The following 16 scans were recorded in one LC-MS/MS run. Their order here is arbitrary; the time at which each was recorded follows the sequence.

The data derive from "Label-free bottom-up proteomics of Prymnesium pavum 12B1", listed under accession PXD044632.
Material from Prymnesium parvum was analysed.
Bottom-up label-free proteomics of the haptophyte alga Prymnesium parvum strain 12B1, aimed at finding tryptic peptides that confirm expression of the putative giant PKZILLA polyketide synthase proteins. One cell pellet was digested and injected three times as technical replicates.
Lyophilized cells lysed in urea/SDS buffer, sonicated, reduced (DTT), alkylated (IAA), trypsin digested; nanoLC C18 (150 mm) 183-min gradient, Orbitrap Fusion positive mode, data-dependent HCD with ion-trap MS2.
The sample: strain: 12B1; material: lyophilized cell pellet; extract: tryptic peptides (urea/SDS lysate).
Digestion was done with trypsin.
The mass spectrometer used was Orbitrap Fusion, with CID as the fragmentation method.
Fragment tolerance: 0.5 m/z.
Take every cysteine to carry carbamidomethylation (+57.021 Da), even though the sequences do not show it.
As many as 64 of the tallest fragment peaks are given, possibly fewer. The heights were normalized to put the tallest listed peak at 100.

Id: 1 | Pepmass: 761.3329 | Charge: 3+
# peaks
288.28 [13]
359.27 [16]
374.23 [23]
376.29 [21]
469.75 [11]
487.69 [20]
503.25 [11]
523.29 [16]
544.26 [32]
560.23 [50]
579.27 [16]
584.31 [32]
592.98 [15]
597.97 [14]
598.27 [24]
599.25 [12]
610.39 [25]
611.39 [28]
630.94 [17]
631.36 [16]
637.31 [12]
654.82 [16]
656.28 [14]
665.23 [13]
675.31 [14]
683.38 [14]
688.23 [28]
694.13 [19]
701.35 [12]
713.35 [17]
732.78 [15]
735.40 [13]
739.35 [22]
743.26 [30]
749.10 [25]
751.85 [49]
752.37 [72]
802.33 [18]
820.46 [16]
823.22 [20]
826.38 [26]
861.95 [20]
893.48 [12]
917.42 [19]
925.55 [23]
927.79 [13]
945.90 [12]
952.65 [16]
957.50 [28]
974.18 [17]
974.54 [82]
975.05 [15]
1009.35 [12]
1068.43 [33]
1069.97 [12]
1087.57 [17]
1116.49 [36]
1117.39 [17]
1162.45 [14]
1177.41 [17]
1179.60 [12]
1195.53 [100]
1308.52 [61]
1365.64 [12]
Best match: GPFGGYDEEGWLGDNGAGEQVK (99%)
Peak assignments:
359.27  b4
374.23  y3
487.69  y10(2+)
503.25  y4
544.26  y11(2+)
560.23  y5
579.27  b6
598.27  b11(2+)
631.36  y6
637.31  y12(2+)
654.82  b12(2+)
683.38  b13(2+)
688.23  y7
694.13  b7
802.33  y8
823.22  b8
826.38  b16(2+)
861.95  b17(2+)
917.42  y9
945.90  b19-18(2+)
974.54  y10
1009.35  b10
1068.43  b21(2+)
1087.57  y11
1177.41  b11-18
1195.53  b11
1308.52  b12
1365.64  b13
Eluted at 96.9 min

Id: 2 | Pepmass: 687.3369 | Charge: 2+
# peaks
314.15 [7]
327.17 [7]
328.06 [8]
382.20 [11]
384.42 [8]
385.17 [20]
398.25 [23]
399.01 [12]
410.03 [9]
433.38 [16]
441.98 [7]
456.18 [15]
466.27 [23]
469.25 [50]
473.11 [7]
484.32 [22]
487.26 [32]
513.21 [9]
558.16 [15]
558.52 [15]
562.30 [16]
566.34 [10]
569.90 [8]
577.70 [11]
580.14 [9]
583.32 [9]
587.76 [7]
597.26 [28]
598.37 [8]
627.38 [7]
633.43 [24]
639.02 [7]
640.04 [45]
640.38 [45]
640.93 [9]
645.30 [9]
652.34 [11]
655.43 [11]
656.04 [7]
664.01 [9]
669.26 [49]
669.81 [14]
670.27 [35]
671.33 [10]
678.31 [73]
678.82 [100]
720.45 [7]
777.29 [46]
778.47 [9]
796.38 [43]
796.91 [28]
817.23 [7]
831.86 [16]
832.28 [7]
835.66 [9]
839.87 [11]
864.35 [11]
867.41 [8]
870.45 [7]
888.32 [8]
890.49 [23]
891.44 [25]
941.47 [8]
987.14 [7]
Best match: GAAAGGVIGSAEGGGSR (99%)
Peak assignments:
328.06  b5
385.17  b6
433.38  y5
466.27  b7-18
484.32  b7
562.30  y6
587.76  y14(2+)
597.26  b8
598.37  b8 iso1
633.43  y7
678.82  precursor-18(2+)
720.45  y8
777.29  y9
778.47  y9 iso1
890.49  y10
941.47  b12
Eluted at 38.8 min

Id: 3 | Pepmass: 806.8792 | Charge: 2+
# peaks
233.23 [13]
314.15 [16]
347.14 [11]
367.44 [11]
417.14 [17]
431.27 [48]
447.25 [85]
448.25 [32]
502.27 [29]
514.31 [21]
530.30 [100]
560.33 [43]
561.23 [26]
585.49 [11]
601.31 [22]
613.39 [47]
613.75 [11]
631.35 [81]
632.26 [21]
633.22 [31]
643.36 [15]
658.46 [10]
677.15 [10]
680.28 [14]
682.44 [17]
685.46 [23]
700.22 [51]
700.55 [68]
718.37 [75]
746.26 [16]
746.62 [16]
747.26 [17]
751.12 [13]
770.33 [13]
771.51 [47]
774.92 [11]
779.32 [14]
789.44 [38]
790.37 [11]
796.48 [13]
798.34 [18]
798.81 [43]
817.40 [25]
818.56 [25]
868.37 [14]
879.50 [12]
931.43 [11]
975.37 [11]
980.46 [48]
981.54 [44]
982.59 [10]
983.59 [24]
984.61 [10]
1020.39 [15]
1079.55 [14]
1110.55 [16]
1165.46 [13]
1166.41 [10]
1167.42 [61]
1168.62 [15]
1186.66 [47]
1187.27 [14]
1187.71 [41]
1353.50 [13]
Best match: LFNEEYADAITNGR (99%)
Peak assignments:
233.23  a2
347.14  a3
447.25  y4
448.25  y4 iso1
560.33  y5
631.35  y6
632.26  y6 iso1
633.22  b5
746.26  y7
779.32  b6-17
796.48  b6
817.40  y8
980.46  y9
Eluted at 83.7 min

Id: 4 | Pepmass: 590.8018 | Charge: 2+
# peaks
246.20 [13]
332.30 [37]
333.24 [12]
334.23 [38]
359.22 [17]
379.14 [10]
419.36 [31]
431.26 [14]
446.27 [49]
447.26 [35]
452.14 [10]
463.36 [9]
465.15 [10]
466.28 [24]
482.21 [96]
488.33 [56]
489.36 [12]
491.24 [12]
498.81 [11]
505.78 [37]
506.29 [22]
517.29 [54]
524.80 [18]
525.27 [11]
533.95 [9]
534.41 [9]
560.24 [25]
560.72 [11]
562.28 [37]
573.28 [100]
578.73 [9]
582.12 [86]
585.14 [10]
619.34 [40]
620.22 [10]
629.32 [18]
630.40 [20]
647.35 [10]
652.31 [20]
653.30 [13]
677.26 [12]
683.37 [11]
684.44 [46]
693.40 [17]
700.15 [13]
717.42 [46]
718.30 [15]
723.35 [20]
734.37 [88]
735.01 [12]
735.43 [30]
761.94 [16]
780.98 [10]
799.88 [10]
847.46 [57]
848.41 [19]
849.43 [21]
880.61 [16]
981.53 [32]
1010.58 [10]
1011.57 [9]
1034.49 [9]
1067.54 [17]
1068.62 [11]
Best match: LGYLDMGVNAK (99%)
Peak assignments:
332.30  y3
334.23  b3
431.26  y4
488.33  y5
489.36  y5 iso1
505.78  y9(2+)
562.28  b5
582.12  precursor-18(2+)
619.34  y6
620.22  y6 iso1
693.40  b6
734.37  y7
847.46  y8
848.41  y8 iso1
849.43  b8
1010.58  y9
1034.49  b10
1067.54  y10
1068.62  y10 iso1
Eluted at 77.8 min

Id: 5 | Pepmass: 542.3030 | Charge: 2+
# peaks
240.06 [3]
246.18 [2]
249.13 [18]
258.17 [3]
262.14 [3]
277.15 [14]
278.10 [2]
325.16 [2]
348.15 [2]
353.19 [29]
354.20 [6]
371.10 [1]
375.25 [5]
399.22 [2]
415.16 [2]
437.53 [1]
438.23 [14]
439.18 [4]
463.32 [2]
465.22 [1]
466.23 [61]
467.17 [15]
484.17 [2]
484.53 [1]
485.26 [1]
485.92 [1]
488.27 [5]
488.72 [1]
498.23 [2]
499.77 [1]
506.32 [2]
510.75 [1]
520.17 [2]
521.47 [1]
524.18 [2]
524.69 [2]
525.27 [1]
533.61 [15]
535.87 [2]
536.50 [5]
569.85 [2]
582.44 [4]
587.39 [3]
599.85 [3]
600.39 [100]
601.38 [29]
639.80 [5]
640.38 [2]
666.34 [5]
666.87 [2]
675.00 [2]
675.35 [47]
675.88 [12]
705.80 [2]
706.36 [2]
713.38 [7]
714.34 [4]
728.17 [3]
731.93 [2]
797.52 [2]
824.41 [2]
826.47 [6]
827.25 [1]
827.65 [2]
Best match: EQLLPQLDK (98%)
Peak assignments:
240.06  b2-18
258.17  b2
262.14  y2
353.19  b3-18
375.25  y3
466.23  b4-18
467.17  b4-18 iso1
533.61  precursor-18(2+)
600.39  y5
601.38  y5 iso1
713.38  y6
714.34  y6 iso1
826.47  y7
Eluted at 73.0 min

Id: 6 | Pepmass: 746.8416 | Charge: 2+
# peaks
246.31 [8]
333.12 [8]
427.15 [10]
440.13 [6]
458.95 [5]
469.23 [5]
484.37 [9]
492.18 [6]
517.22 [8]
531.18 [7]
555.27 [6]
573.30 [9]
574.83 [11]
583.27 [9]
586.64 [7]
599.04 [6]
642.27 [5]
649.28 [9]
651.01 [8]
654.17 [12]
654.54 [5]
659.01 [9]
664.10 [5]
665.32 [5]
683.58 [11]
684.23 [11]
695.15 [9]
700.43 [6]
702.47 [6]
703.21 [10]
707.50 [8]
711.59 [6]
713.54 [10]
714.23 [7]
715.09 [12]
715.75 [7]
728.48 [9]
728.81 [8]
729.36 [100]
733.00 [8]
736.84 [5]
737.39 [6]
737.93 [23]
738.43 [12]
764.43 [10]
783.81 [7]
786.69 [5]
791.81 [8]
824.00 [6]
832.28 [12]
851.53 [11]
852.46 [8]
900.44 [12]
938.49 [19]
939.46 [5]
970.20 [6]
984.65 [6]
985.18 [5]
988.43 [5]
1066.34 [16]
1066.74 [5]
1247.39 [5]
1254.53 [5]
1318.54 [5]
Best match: ANLQQSSGEM(ox)GQAR (99%)
Peak assignments:
246.31  y2
427.15  b4
555.27  b5
642.27  b6
654.54  y12(2+)
707.50  y6
729.36  b7
737.93  precursor-18(2+)
764.43  y7
851.53  y8
852.46  y8 iso1
938.49  y9
939.46  y9 iso1
1066.34  y10
1318.54  b13
Eluted at 18.1 min

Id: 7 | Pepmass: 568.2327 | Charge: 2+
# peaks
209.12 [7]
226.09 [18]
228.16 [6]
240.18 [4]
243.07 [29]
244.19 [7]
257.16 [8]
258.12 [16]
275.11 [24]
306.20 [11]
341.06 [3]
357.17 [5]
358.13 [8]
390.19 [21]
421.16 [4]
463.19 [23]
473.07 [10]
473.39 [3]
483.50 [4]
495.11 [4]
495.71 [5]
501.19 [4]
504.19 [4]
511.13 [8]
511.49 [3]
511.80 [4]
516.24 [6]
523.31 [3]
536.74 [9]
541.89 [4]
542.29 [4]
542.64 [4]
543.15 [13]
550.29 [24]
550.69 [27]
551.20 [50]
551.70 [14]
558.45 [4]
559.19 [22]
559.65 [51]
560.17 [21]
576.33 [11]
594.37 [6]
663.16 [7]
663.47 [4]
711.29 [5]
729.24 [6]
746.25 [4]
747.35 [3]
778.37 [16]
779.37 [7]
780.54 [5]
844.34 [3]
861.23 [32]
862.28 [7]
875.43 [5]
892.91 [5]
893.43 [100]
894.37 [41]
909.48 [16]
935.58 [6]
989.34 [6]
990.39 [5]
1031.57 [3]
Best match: NQDDSWDQK (99%)
Peak assignments:
226.09  b2-17
243.07  b2
257.16  y2-18
258.12  y2-17
275.11  y2
341.06  b3-17
358.13  b3
390.19  y3
473.07  b4
511.13  y8(2+)
542.29  b5-18
543.15  b5-17
576.33  y4
663.16  y5
729.24  b6-17
746.25  b6
778.37  y6
779.37  y6 iso1
844.34  b7-17
861.23  b7
862.28  b7 iso1
875.43  y7-18
893.43  y7
894.37  y7 iso1
989.34  b8
Eluted at 26.7 min

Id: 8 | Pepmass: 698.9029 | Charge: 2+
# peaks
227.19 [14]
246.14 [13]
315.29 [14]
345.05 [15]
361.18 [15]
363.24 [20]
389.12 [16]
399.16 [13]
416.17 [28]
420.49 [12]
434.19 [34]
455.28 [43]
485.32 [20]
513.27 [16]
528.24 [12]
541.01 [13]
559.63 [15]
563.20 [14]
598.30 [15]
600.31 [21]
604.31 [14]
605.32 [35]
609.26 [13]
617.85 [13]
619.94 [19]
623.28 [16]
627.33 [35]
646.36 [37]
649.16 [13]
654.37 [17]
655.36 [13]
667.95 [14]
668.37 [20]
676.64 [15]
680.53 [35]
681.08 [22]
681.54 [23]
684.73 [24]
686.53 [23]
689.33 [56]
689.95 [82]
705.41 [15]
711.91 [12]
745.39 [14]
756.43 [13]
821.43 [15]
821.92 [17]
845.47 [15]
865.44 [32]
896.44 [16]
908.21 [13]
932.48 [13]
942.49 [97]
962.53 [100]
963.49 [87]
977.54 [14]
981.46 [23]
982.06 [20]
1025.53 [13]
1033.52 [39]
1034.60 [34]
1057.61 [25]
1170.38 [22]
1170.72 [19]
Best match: LLLDPAVNAEITK (99%)
Peak assignments:
227.19  b2
361.18  y3
455.28  b4
605.32  b6-18
623.28  b6
689.95  precursor-18(2+)
756.43  y7-18
845.47  y8
942.49  y9
1057.61  y10
1170.72  y11
Eluted at 87.4 min

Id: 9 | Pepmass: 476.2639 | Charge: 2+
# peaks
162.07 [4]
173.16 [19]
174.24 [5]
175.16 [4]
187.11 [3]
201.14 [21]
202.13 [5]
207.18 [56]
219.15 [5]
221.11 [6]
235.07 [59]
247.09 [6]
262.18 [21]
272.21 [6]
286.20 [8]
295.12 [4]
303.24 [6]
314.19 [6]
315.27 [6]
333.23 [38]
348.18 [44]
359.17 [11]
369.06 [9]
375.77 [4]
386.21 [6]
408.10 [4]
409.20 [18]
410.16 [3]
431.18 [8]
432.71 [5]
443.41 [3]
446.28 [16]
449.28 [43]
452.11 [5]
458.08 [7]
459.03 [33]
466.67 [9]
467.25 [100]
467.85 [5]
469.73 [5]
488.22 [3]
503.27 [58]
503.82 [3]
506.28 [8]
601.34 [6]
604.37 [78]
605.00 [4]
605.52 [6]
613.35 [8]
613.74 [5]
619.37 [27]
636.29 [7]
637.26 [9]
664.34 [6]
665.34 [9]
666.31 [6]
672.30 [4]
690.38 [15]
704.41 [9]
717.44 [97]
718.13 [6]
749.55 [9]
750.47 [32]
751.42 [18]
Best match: SFLTGIASR (99%)
Peak assignments:
175.16  y1
207.18  a2
235.07  b2
262.18  y2
333.23  y3
348.18  b3
359.17  y7(2+)
431.18  b4-18
446.28  y4
449.28  b4
467.25  precursor-18(2+)
488.22  b5-18
503.27  y5
506.28  b5
601.34  b6-18
604.37  y6
619.37  b6
672.30  b7-18
690.38  b7
717.44  y7
Eluted at 74.3 min

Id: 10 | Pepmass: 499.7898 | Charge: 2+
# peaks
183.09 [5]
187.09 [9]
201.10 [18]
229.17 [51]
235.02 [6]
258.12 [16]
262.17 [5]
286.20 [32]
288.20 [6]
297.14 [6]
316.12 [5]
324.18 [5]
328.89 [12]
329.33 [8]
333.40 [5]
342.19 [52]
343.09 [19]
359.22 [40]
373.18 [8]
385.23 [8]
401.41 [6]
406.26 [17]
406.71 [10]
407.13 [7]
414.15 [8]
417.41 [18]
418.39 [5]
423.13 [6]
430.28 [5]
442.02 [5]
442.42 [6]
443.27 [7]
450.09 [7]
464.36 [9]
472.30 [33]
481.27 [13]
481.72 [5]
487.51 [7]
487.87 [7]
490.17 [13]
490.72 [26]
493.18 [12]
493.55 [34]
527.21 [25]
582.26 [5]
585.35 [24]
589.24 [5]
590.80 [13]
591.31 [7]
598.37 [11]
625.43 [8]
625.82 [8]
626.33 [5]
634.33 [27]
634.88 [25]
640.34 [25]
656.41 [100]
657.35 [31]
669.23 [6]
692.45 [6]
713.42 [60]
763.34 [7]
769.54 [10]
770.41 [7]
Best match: VWGALIPSR (99%)
Peak assignments:
258.12  a2
262.17  y2
286.20  b2
328.89  y6(2+)
342.19  y3-17
359.22  y3
414.15  b4
472.30  y4
490.72  precursor-18(2+)
527.21  b5
585.35  y5
640.34  b6
656.41  y6
657.35  y6 iso1
713.42  y7
Eluted at 82.0 min

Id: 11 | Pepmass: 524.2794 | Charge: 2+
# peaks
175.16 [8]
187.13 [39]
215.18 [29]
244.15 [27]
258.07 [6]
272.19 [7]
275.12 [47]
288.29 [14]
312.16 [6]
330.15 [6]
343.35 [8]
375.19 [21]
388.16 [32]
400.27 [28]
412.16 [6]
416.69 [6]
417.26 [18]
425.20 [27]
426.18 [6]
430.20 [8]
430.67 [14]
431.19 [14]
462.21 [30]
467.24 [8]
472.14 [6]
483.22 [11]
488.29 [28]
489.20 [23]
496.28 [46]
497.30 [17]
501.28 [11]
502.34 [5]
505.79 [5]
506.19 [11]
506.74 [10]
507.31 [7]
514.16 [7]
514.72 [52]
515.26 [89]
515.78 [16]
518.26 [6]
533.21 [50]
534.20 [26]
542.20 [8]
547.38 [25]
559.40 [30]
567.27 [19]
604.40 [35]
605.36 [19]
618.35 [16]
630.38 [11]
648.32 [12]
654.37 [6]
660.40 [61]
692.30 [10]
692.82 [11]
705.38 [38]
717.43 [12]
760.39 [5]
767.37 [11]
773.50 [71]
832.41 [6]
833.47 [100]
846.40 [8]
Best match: TIGASAFPQR (99%)
Peak assignments:
175.16  y1
187.13  a2
215.18  b2
244.15  a3
272.19  b3
343.35  b4
400.27  y3
412.16  b5-18
417.26  y8(2+)
430.20  b5
483.22  b6-18
501.28  b6
515.26  precursor-18(2+)
547.38  y4
618.35  y5
630.38  b7-18
648.32  b7
705.38  y6
717.43  a8
833.47  y8
Eluted at 50.0 min

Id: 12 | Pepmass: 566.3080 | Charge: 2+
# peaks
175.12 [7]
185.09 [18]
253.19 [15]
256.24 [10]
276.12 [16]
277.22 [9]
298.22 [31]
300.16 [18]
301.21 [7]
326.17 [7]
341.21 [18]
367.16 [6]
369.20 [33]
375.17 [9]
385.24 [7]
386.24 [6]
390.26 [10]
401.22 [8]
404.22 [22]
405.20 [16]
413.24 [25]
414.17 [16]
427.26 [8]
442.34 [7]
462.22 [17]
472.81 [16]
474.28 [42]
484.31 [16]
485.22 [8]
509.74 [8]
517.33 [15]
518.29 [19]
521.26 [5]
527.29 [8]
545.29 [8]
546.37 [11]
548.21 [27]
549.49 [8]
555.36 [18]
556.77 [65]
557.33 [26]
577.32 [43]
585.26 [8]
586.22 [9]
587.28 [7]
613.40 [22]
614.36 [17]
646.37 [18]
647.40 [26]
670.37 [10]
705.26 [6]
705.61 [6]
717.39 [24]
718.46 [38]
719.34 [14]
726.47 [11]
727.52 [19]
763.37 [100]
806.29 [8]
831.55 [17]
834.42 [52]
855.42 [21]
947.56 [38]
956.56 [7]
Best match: LALAWDSSIR (99%)
Peak assignments:
175.12  y1
185.09  b2
298.22  b3
341.21  a4
369.20  b4
375.17  y3
462.22  y4
474.28  y8(2+)
509.74  y9(2+)
555.36  b5
557.33  precursor-18(2+)
577.32  y5
670.37  b6
763.37  y6
834.42  y7
947.56  y8
Eluted at 87.6 min

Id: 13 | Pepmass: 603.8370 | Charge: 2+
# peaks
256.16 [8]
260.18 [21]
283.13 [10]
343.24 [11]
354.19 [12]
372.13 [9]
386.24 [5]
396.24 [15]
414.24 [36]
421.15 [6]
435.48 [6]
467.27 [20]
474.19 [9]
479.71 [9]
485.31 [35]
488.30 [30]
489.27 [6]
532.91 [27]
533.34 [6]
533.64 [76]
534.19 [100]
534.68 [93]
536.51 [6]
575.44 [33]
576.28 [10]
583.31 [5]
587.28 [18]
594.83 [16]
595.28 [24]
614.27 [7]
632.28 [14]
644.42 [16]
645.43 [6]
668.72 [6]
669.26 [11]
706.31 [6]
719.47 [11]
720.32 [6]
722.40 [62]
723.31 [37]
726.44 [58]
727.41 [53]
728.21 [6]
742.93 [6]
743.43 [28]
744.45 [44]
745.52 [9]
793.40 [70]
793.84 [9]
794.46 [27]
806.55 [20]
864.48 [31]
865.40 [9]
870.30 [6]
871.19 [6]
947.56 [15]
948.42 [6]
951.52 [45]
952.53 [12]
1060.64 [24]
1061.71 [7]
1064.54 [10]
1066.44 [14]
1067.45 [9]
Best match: AALSAAFSDIIK (99%)
Peak assignments:
256.16  b3
260.18  y2
343.24  b4
386.24  a5
396.24  b5-18
414.24  b5
467.27  b6-18
485.31  b6
488.30  y4
489.27  y4 iso1
532.91  y10(2+)
575.44  y5
576.28  y5 iso1
594.83  precursor-18(2+)
614.27  b7-18
632.28  b7
719.47  b8
720.32  b8 iso1
722.40  y6
723.31  y6 iso1
793.40  y7
864.48  y8
865.40  y8 iso1
947.56  b10
948.42  b10 iso1
951.52  y9
952.53  y9 iso1
1060.64  b11
1061.71  b11 iso1
1064.54  y10
Eluted at 97.5 min

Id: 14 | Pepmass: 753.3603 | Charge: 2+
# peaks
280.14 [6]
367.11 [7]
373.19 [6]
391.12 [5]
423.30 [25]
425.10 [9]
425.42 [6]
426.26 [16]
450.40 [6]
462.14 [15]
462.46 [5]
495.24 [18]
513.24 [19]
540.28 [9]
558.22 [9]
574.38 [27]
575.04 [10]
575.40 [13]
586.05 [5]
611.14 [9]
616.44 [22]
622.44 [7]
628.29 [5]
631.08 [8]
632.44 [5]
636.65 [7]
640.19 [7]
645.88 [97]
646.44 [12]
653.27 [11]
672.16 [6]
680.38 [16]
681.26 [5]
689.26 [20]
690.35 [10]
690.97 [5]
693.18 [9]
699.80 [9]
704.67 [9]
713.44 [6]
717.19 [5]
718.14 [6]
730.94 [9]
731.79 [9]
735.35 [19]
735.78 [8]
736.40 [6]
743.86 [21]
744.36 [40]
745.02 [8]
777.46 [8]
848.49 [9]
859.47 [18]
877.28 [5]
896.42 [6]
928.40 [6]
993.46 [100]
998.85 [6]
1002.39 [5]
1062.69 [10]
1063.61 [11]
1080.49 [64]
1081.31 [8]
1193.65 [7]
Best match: AGSPLSPNELDSYR (99%)
Peak assignments:
425.10  y3
426.26  b5
495.24  b6-18
513.24  b6
540.28  y4
645.88  y11(2+)
653.27  y5
689.26  y12(2+)
744.36  precursor-18(2+)
896.42  y7
993.46  y8
1080.49  y9
1081.31  y9 iso1
1193.65  y10
Eluted at 75.6 min

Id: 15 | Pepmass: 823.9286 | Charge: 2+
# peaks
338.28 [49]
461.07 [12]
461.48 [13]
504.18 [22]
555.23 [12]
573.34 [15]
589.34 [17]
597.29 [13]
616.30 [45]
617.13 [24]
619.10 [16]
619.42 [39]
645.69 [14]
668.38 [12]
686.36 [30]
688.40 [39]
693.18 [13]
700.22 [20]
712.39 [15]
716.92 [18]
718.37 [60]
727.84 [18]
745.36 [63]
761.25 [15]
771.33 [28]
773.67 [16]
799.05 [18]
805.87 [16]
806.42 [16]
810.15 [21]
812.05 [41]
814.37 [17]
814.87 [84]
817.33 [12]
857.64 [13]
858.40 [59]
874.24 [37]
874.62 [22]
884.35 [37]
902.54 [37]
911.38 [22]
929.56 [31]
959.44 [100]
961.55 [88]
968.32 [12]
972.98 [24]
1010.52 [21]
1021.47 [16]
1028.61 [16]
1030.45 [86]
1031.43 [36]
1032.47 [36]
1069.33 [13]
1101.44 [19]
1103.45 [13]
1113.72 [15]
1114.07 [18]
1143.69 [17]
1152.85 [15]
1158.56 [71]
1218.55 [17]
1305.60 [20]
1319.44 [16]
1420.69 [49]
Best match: ITLTDAASGVVDTIDR (99%)
Peak assignments:
504.18  y4
597.29  b6-18
619.42  y5
668.38  b7-18
686.36  b7
716.92  y14(2+)
718.37  y6
814.87  precursor-18(2+)
817.33  y7
874.24  y8
911.38  b10-18
929.56  b10
961.55  y9
1010.52  b11-18
1028.61  b11
1103.45  y11
1143.69  b12
1218.55  y12
1319.44  y13
Eluted at 104.6 min

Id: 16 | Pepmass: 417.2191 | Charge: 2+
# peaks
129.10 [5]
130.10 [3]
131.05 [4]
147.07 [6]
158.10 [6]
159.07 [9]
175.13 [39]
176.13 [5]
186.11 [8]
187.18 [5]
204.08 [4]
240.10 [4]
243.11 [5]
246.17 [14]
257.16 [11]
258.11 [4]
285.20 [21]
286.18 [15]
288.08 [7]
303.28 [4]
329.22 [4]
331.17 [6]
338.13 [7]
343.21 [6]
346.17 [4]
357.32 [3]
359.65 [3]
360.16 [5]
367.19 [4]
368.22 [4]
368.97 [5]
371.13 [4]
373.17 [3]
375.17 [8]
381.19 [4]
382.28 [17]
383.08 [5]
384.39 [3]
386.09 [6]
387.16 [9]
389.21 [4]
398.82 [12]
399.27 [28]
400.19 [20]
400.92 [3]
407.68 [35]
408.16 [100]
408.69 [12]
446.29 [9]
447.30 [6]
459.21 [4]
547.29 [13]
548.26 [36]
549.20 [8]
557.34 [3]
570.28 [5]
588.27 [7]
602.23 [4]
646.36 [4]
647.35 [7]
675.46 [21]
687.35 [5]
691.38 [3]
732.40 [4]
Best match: TGSNVEVK (99%)
Peak assignments:
129.10  y1-18
131.05  a2
147.07  y1
159.07  b2
246.17  y2 or b3
343.21  b4-17
360.16  b4
375.17  y3
408.16  precursor-18(2+)
459.21  b5
675.46  y6
687.35  b7
732.40  y7
Eluted at 5.9 min